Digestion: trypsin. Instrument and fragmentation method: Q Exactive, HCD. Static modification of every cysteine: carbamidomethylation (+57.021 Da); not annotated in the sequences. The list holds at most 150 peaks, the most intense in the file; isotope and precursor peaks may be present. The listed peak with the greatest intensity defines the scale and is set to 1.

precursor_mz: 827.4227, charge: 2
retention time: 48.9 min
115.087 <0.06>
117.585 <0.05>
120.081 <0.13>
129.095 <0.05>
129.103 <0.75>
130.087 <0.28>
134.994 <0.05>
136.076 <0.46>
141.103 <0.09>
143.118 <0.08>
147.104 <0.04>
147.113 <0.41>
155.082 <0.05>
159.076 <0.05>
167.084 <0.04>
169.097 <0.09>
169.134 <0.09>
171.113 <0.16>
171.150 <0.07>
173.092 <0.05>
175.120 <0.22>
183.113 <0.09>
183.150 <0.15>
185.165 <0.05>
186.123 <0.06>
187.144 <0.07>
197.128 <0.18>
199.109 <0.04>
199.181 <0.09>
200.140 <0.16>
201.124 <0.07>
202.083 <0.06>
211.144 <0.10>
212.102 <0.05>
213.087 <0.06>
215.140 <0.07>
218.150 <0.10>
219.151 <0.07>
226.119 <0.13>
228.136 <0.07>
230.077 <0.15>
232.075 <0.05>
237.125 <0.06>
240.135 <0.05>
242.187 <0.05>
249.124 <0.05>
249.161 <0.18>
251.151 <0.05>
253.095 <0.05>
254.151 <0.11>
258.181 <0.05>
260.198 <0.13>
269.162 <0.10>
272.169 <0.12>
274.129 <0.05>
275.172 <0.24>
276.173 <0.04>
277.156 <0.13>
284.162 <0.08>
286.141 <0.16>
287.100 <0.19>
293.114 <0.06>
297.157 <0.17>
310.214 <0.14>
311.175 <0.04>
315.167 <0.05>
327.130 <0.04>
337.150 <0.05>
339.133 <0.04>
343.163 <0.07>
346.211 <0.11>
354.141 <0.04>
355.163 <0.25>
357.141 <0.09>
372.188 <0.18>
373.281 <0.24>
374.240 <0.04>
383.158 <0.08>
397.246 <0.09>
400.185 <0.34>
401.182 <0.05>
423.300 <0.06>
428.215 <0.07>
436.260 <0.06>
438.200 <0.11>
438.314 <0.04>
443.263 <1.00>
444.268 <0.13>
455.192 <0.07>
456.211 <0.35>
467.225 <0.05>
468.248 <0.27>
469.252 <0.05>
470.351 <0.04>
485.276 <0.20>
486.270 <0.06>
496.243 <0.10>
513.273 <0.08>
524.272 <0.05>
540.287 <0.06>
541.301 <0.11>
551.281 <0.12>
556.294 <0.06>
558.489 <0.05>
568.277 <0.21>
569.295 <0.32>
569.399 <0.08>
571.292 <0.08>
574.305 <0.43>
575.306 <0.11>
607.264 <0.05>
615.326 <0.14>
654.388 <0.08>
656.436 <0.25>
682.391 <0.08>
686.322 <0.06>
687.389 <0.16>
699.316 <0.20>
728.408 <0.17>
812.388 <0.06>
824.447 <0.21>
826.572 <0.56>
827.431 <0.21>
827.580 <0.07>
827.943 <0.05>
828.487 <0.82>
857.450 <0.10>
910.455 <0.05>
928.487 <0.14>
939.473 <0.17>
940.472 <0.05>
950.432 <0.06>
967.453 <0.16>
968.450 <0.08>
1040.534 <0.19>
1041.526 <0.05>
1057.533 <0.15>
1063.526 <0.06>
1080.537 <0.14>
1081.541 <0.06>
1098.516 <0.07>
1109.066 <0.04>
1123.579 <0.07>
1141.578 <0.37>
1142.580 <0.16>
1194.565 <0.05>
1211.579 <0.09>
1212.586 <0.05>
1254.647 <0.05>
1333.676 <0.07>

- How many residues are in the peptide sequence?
  It contains 16 residues.

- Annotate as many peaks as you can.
  129.103 -> y1-H2O, 130.087 -> y1-NH3, 143.118 -> a2, 147.113 -> y1, 171.113 -> b2, 200.140 -> y2-H2O, 201.124 -> y2-NH3, 218.150 -> y2, 226.119 -> int PAG, 275.172 -> y3, 276.173 -> y3 13C, 286.141 -> b3, 287.100 -> int GDN, 297.157 -> int PAGA, 343.163 -> int DNI, 346.211 -> y4, 354.141 -> int TDH, 372.188 -> a4, 383.158 -> b4-NH3, 400.185 -> b4, 443.263 -> y5, 444.268 -> y5 13C, 455.192 -> int TTDH, 467.225 -> int TDHI, 485.276 -> a5, 496.243 -> b5-NH3, 513.273 -> b5, 571.292 -> y11^2, 574.305 -> y6, 575.306 -> y6 13C, 687.389 -> y7, 812.388 -> b8-H2O, 824.447 -> y8, 939.473 -> y9, 940.472 -> y9 13C, 950.432 -> b9-NH3, 967.453 -> b9, 968.450 -> b9 13C, 1040.534 -> y10, 1080.537 -> b10, 1081.541 -> b10 13C, 1141.578 -> y11, 1142.580 -> y11 13C, 1211.579 -> b11, 1212.586 -> b11 13C, 1254.647 -> y12

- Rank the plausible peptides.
  LGDNITTDHIMPAGAK
Certainty: confident
Alternatives: none

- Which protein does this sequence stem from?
  Aconitate hydratase A (acnA, Q1Q0V3, Kuenenia stuttgartiensis), residues 473 to 488.

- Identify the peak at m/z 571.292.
  Assignment for m/z 571.292: y11^2, i.e. the last 11 residues (TTDHIMPAGAK), charge 2+.